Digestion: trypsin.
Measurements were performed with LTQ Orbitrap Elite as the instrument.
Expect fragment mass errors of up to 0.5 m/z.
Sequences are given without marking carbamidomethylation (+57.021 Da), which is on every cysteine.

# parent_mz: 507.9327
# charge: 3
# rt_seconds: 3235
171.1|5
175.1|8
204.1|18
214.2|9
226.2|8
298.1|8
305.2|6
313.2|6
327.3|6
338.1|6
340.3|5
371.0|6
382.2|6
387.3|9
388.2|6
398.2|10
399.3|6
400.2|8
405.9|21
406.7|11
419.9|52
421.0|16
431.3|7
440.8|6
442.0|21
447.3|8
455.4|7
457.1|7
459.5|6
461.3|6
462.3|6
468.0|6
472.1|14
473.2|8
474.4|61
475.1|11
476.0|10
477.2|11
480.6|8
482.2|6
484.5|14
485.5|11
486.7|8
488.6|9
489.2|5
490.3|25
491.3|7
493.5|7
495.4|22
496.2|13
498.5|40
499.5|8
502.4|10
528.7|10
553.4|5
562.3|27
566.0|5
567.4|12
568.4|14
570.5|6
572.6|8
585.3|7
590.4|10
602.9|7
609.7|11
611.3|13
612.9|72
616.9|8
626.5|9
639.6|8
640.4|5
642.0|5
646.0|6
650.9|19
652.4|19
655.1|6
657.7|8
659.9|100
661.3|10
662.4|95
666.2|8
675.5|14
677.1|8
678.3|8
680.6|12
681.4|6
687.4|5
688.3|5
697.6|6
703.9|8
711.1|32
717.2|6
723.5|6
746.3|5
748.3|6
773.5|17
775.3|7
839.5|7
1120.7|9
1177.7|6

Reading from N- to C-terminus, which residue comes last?
Lysine, symbol K.

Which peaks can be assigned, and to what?
171.1 → a(2)
204.1 → y(2)
298.1 → b(3)
442.0 → y(12)^3+
447.3 → y(4)
474.4 → y(13)^3+
562.3 → y(10)^2+
585.3 → b(6)
612.9 → y(11)^2+
650.9 → b(12)-H2O^2+
659.9 → b(12)^2+
662.4 → y(12)^2+
675.5 → y(6)
711.1 → y(13)^2+
748.3 → b(7)

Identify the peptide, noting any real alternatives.
- TPVTEGYVEVKDGK	99%

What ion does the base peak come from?
The ion at m/z 659.9 is b(12)^2+, corresponding to the first 12 residues (TPVTEGYVEVKD), charge 2+.

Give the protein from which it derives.
Lysyl oxidase homolog (A0A8C0TG60), residues 230 to 243; number of other genes with the same peptide: 3.

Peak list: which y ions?
y2, y4, y6, y10, y11, y12 and y13.

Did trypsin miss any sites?
1, C-terminal to K11.